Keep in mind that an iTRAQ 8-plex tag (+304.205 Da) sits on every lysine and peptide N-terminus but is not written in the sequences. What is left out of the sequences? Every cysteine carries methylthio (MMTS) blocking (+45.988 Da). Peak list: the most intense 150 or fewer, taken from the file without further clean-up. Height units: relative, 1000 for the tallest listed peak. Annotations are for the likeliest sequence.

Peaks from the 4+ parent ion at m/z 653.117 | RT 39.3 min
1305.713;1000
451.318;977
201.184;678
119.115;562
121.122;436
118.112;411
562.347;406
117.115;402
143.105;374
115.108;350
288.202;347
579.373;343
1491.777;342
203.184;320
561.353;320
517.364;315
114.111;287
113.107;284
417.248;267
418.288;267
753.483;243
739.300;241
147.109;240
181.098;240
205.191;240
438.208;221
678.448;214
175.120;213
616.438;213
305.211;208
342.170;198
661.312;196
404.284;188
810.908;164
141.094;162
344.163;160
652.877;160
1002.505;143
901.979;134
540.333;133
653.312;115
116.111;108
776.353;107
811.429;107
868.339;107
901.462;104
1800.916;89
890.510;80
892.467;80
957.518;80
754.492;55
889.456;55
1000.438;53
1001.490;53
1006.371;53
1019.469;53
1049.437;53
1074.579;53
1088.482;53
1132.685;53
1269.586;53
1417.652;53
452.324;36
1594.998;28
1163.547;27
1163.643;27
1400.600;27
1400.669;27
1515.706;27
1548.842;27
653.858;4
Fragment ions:
451.318 y1 +K
579.373 y2 +Q
678.448 y3 +V
404.284 b1 +V
517.364 b2 +L
616.438 b3 +V
753.483 b4 +H
1491.777 b11
810.908 b12^2+ +E
562.347 y2-NH3
1800.916 b14-H2O
901.462 b14-NH3^2+
957.518 b15-H2O^2+
305.211 tag ion
113.107 tag reporter
114.111 tag reporter
115.108 tag reporter
116.111 tag reporter
117.115 tag reporter
118.112 tag reporter
119.115 tag reporter
121.122 tag reporter
452.324 y1 isotope
754.492 b4 isotope
Potential peptides:
  VLVHPPQDGEDEPTLVQK | confident
Matched intensity: 47%
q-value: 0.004
Source protein: ATP-dependent Clp protease proteolytic subunit, mitochondrial (CLPP, Q16740)
Position in protein: 244-261
Species: Homo sapiens
Order not fixed by the main ion series: P5-D11, P13-L15

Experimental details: Species of origin: Homo sapiens. Recorded for this sample: strain: Calu-3; material: cells. Protease: trypsin. Acquired on TripleTOF 5600.